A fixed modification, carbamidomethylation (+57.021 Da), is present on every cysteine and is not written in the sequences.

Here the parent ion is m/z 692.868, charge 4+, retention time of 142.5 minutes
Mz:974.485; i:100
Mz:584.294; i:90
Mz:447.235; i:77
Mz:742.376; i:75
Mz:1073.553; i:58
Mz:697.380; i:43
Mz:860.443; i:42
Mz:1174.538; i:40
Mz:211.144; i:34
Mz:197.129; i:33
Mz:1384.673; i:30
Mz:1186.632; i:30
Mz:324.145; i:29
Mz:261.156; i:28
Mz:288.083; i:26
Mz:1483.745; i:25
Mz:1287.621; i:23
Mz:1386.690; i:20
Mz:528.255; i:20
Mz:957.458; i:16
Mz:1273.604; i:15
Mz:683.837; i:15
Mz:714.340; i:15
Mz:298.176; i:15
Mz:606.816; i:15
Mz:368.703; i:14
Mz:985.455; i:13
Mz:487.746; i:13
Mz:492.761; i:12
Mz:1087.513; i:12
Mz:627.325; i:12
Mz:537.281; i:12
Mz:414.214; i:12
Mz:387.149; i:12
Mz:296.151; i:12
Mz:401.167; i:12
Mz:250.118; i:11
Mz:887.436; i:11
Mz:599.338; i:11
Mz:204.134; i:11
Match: VPLSSITHFTIDGDVLVNYIHWGGK (confidence 90%)
Theoretical neutral mass: 2767.4334 Da | Bonds covered: 11 of 24 | Protein: 32 kDa GBP (lec-2, Q20684) | Position in protein: 1087-1111 | Species: Caenorhabditis elegans
Matched peaks:
  974.485 y8
  584.294 y5
  447.235 y4
  742.376 b14 2+
  1073.553 y9
  697.380 y6
  860.443 y7
  211.144 int(PL)
  197.129 b2
  1186.632 y10
  324.145 int(HW)
  261.156 y3
  288.083 int(DGD)
  1483.745 b14
  528.255 int(NYIH)
  957.458 y8-NH3
  298.176 int(PLS)
  487.746 y8 2+
  537.281 y9 2+
  414.214 int(YIH)
  387.149 int(DGDV)
  296.151 int(HW-CO)
  401.167 int(IDGD)
  599.338 int(PLSSIT)
  204.134 y2

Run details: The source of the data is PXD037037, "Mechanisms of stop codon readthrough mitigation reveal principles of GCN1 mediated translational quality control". Species listed for the study: Caenorhabditis elegans and Homo sapiens. The proteins were cleaved with trypsin. For these measurements the instrument was Q Exactive HF and fragmentation was done by HCD.